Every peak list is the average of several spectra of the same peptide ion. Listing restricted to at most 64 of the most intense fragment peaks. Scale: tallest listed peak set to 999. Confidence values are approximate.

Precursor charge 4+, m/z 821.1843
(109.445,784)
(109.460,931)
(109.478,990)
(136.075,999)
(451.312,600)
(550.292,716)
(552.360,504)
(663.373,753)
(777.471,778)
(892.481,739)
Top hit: (+304.21)-NMITGAAQMDGAILVVSGADGPMPQTK(+304.21)
Confidence in the match: 60%
Lower-ranked matches: other [40%]
Labelled peaks: y1+ (451.312), b2+ (550.292), y2+ (552.360), b3+ (663.373), y4+ (777.471), b6+ (892.481)

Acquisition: The sample is from Arabidopsis thaliana. The experiment used HCD for fragmentation.